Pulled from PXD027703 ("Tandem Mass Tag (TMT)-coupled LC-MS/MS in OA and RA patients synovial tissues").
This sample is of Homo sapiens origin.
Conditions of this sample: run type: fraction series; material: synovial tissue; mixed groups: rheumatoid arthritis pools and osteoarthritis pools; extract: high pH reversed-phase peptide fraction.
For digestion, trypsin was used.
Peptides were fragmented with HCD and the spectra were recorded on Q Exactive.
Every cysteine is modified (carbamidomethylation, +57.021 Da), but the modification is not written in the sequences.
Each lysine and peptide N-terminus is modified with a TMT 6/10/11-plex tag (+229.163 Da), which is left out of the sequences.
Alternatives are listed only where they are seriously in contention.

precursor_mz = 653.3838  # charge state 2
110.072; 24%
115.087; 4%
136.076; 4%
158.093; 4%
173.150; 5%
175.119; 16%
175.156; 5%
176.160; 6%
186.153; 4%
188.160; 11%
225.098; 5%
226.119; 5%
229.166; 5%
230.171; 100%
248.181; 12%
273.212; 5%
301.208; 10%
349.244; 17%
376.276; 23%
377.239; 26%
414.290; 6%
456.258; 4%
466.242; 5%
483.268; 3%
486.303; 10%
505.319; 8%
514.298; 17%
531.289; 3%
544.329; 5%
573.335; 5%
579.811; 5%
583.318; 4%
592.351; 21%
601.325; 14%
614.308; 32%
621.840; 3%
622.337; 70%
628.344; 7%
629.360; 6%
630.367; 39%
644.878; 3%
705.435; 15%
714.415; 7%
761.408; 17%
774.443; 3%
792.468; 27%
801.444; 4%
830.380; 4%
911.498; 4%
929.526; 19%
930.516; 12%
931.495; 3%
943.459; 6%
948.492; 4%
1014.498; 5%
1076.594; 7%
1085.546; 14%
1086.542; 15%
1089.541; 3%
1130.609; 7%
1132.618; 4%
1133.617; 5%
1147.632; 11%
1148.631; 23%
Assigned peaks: 110.072 is immonium H, 230.171 is cleaved tag, 349.244 is a1, 376.276 is y1, 377.239 is b1, 456.258 is y6-H2O++, 486.303 is a2, 505.319 is y2, 514.298 is b2, 573.335 is a3, 583.318 is b3-H2O, 592.351 is y3, 601.325 is b3, 705.435 is y4, 714.415 is b4, 792.468 is y5, 801.444 is b5, 929.526 is y6
Leading candidate: FHSLSEK - very high, 99%
Formula: C54[13C]8H98N12[15N]2O16 | Mass error: +2.8 ppm | Share of listed intensity explained: 44% | Bond coverage: 6 of 6 | Protein match: Thioredoxin (TXN, P10599) | Precursor neutral mass: 1304.753 Da | Specificity: one end was not made by the enzyme | Residues whose order the peaks leave open: none